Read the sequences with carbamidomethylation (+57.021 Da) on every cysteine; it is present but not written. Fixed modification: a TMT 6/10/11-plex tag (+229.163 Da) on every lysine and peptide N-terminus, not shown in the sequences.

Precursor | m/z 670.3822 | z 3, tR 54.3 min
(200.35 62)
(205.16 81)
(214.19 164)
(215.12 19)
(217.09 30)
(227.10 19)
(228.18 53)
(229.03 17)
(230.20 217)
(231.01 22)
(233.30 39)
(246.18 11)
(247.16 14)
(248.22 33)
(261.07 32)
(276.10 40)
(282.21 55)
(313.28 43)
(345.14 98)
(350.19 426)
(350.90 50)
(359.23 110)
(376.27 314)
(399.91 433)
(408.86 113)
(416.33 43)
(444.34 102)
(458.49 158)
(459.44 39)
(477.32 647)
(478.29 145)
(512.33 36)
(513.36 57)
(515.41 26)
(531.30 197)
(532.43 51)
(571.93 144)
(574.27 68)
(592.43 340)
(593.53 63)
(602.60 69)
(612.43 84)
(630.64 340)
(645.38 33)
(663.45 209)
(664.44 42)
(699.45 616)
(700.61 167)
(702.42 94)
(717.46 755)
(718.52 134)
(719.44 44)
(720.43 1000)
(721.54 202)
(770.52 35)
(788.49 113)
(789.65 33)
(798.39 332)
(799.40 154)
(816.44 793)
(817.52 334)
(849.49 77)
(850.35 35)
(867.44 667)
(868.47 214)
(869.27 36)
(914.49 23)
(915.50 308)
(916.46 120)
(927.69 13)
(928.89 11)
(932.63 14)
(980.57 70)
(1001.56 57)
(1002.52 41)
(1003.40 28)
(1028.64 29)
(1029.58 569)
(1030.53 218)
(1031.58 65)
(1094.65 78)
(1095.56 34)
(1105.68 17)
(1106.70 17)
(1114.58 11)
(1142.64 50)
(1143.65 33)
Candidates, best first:
#1 DVSVSVVNIFGADTK (confidence 99%)
Matched intensity: 72% | Backbone bonds with an ion: 13 of 14 | Residues whose order the peaks leave open: V4-S5
Ions assigned: 345.14 (b1) | 359.23 (y1-NH3 or b5 2+) | 376.27 (y1) | 408.86 (b6 2+) | 416.33 (a2) | 444.34 (b2) | 458.49 (b7 2+) | 477.32 (y2) | 478.29 (y2 iso1) | 513.36 (b3-H2O) | 515.41 (b8 2+) | 531.30 (b3) | 532.43 (b3 iso1) | 571.93 (b9 2+) | 574.27 (y3-H2O) | 592.43 (y3) | 593.53 (y3 iso1) | 612.43 (b4-H2O) | 663.45 (y4) | 664.44 (y4 iso1) | 699.45 (b5-H2O) | 700.61 (b5-H2O iso1) | 702.42 (y5-H2O) | 717.46 (b5) | 718.52 (b5 iso1) | 720.43 (y5) | 721.54 (y5 iso1) | 788.49 (a6) | 816.44 (b6) | 849.49 (y6-H2O) | 850.35 (y6-H2O iso1) | 867.44 (y6) | 868.47 (y6 iso1) | 915.50 (b7) | 916.46 (b7 iso1) | 980.57 (y7) | 1029.58 (b8) | 1030.53 (b8 iso1) | 1094.65 (y8) | 1095.56 (y8 iso1) | 1142.64 (b9) | 1143.65 (b9 iso1)

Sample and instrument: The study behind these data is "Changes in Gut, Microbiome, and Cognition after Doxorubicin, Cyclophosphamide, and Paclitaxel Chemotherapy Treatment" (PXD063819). The sample was sourced from Mus musculus. Peptides were generated by digestion with trypsin. The data come from Orbitrap Eclipse. Low-resolution MS/MS; allow 0.5 m/z on fragment masses.